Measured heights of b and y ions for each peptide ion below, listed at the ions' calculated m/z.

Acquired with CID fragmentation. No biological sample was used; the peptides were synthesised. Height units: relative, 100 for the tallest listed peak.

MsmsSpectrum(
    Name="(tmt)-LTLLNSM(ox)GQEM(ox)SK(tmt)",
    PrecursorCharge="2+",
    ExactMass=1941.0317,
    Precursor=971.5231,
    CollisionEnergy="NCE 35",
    data={557.386: (100, "b(3)"), 670.470: (100, "b(4)"), 784.513: (100, "b(5)"), 871.545: (50, "b(6)"), 924.466: (50, "y(6)"), 1272.576: (50, "y(9)")}
)

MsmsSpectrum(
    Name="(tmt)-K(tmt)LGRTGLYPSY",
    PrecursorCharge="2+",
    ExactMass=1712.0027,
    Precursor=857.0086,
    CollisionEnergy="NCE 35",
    data={269.113: (2, "y(2)"), 366.166: (13, "y(3)"), 478.745: (1, "y(8)(2+)"), 507.256: (5, "y(9)(2+)"), 507.845: (4, "b(5)(2+)"), 529.229: (11, "y(4)"), 536.356: (8, "b(6)(2+)"), 563.798: (4, "y(10)(2+)"), 587.428: (42, "b(1)"), 592.898: (19, "b(7)(2+)"), 642.313: (3, "y(5)"), 674.429: (64, "b(8)(2+)"), 699.335: (3, "y(6)"), 700.512: (15, "b(2)"), 722.956: (20, "b(9)(2+)"), 757.534: (71, "b(3)"), 766.472: (100, "b(10)(2+)"), 800.383: (7, "y(7)"), 913.635: (4, "b(4)"), 956.484: (2, "y(8)"), 1013.505: (12, "y(9)"), 1014.682: (5, "b(5)"), 1071.704: (4, "b(6)"), 1126.589: (18, "y(10)"), 1184.788: (10, "b(7)"), 1347.851: (22, "b(8)")}
)

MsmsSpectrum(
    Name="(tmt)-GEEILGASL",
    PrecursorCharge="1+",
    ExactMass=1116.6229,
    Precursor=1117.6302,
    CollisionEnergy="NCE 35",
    data={416.234: (11, "b(2)"), 545.277: (50, "b(3)"), 658.361: (59, "b(4)"), 771.445: (74, "b(5)"), 828.466: (64, "b(6)"), 899.504: (100, "b(7)"), 986.536: (53, "b(8)")}
)

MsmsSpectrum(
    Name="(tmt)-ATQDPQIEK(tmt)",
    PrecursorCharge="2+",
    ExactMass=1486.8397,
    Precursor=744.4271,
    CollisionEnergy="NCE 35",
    data={301.207: (5, "b(1)"), 376.276: (19, "y(1)"), 402.255: (4, "b(2)"), 505.318: (7, "y(2)"), 530.314: (4, "b(3)"), 543.803: (2, "y(7)(2+)"), 594.327: (2, "y(8)(2+)"), 618.402: (4, "y(3)"), 645.341: (94, "b(4)"), 843.514: (100, "y(5)"), 870.452: (3, "b(6)"), 958.541: (5, "y(6)"), 983.536: (4, "b(7)"), 1086.599: (2, "y(7)"), 1112.578: (7, "b(8)"), 1187.647: (5, "y(8)")}
)

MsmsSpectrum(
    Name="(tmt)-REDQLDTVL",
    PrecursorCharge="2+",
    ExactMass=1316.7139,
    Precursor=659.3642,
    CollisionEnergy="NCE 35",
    data={379.703: (3, "b(4)(2+)"), 386.271: (2, "b(1)"), 436.245: (3, "b(5)(2+)"), 493.759: (100, "b(6)(2+)"), 515.314: (1, "b(2)"), 544.283: (24, "b(7)(2+)"), 593.817: (42, "b(8)(2+)"), 630.341: (22, "b(3)"), 688.388: (2, "y(6)"), 758.399: (1, "b(4)"), 871.484: (2, "b(5)"), 986.510: (3, "b(6)"), 1087.558: (3, "b(7)")}
)

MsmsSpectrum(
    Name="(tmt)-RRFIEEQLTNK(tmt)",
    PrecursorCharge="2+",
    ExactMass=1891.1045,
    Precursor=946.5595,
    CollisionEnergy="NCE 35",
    data={376.276: (31, "y(1)"), 386.271: (17, "b(1)"), 466.287: (2, "b(5)(2+)"), 490.319: (14, "y(2)"), 530.809: (10, "b(6)(2+)"), 542.372: (14, "b(2)"), 591.366: (21, "y(3)"), 594.838: (2, "b(7)(2+)"), 689.441: (5, "b(3)"), 701.904: (10, "b(9)(2+)"), 704.450: (21, "y(4)"), 753.927: (14, "y(10)(2+)"), 758.925: (60, "b(10)(2+)"), 802.525: (26, "b(4)"), 832.509: (81, "y(5)"), 931.568: (100, "b(5)"), 961.552: (76, "y(6)"), 1060.610: (40, "b(6)"), 1090.594: (17, "y(7)"), 1188.669: (10, "b(7)"), 1203.678: (10, "y(8)"), 1301.753: (12, "b(8)"), 1350.747: (26, "y(9)"), 1402.800: (5, "b(9)"), 1506.848: (14, "y(10)"), 1516.843: (21, "b(10)")}
)

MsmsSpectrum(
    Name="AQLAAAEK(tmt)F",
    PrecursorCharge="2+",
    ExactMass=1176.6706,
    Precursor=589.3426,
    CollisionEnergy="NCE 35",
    data={200.103: (4, "b(2)"), 313.187: (6, "b(3)"), 384.224: (7, "b(4)"), 397.734: (1, "y(5)(2+)"), 433.253: (2, "y(6)(2+)"), 455.261: (9, "b(5)"), 489.795: (8, "y(7)(2+)"), 506.803: (100, "b(8)(2+)"), 523.344: (15, "y(2)"), 526.298: (11, "b(6)"), 553.824: (5, "y(8)(2+)"), 652.387: (13, "y(3)"), 655.341: (8, "b(7)"), 723.424: (16, "y(4)"), 794.461: (12, "y(5)"), 865.498: (9, "y(6)"), 978.582: (5, "y(7)")}
)

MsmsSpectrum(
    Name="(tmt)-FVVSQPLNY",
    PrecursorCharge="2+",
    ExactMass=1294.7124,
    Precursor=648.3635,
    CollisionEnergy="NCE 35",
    data={296.124: (9, "y(2)"), 476.307: (2, "b(2)"), 506.261: (59, "y(4)"), 575.375: (14, "b(3)"), 634.320: (7, "y(5)"), 662.407: (5, "b(4)"), 721.352: (4, "y(6)"), 790.466: (100, "b(5)"), 820.420: (1, "y(7)"), 1000.603: (19, "b(7)")}
)

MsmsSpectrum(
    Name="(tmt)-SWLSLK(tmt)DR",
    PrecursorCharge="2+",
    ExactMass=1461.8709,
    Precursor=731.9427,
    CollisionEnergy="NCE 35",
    data={290.146: (2, "y(2)"), 317.202: (13, "b(1)"), 480.806: (2, "y(6)(2+)"), 503.282: (17, "b(2)"), 573.845: (6, "y(7)(2+)"), 587.373: (11, "b(6)(2+)"), 616.366: (19, "b(3)"), 644.887: (100, "b(7)(2+)"), 647.404: (6, "y(3)"), 703.398: (18, "b(4)"), 760.488: (6, "y(4)"), 816.482: (4, "b(5)"), 847.520: (26, "y(5)"), 960.604: (16, "y(6)"), 1146.683: (15, "y(7)"), 1173.740: (4, "b(6)"), 1288.767: (94, "b(7)")}
)

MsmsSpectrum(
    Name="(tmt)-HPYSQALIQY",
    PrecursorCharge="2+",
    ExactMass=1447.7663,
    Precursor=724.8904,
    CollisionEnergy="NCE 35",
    data={310.140: (12, "y(2)"), 367.229: (6, "b(1)"), 421.722: (5, "b(5)(2+)"), 423.224: (5, "y(3)"), 457.240: (51, "b(6)(2+)"), 513.782: (80, "b(7)(2+)"), 536.308: (2, "y(4)"), 570.324: (63, "b(8)(2+)"), 607.345: (2, "y(5)"), 627.345: (6, "b(3)"), 634.353: (100, "b(9)(2+)"), 714.377: (2, "b(4)"), 822.436: (2, "y(7)"), 842.436: (6, "b(5)"), 913.473: (10, "b(6)"), 1026.557: (36, "b(7)"), 1082.552: (5, "y(9)"), 1139.641: (63, "b(8)")}
)

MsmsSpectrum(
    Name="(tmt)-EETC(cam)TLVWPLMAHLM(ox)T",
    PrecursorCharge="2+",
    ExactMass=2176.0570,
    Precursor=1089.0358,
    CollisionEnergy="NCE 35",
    data={359.213: (4, "b(1)"), 488.255: (4, "b(2)"), 517.244: (12, "y(4)"), 588.281: (10, "y(5)"), 589.303: (4, "b(3)"), 664.349: (4, "y(11)(2+)"), 719.321: (10, "y(6)"), 749.334: (4, "b(4)"), 832.406: (6, "y(7)"), 845.412: (4, "y(14)(2+)"), 850.381: (13, "b(5)"), 899.447: (62, "b(13)(2+)"), 909.933: (4, "y(15)(2+)"), 929.458: (48, "y(8)"), 955.989: (81, "b(14)(2+)"), 963.465: (29, "b(6)"), 1029.507: (62, "b(15)(2+)"), 1062.534: (100, "b(7)"), 1115.538: (27, "y(9)"), 1214.606: (6, "y(10)"), 1248.613: (65, "b(8)"), 1327.690: (2, "y(11)"), 1345.666: (4, "b(9)"), 1458.750: (8, "b(10)"), 1589.791: (13, "b(11)"), 1660.828: (17, "b(12)")}
)

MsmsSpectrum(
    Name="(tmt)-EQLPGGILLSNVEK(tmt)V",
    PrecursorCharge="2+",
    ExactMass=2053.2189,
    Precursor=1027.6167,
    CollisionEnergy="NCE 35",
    data={359.213: (14, "b(1)"), 475.344: (12, "y(2)"), 487.271: (51, "b(2)"), 600.355: (52, "b(3)"), 604.387: (9, "y(3)"), 697.408: (3, "b(4)"), 703.455: (6, "y(4)"), 727.943: (3, "y(12)(2+)"), 754.430: (4, "b(5)"), 784.485: (1, "y(13)(2+)"), 811.451: (10, "b(6)"), 817.498: (7, "y(5)"), 904.530: (25, "y(6)"), 924.535: (17, "b(7)"), 969.077: (48, "b(14)(2+)"), 1017.614: (6, "y(7)"), 1037.619: (10, "b(8)"), 1130.698: (20, "y(8)"), 1150.703: (13, "b(9)"), 1237.735: (3, "b(10)"), 1243.782: (4, "y(9)"), 1300.804: (6, "y(10)"), 1351.778: (5, "b(11)"), 1357.825: (7, "y(11)"), 1450.847: (6, "b(12)"), 1454.878: (100, "y(12)"), 1567.962: (8, "y(13)"), 1579.889: (9, "b(13)"), 1696.021: (3, "y(14)")}
)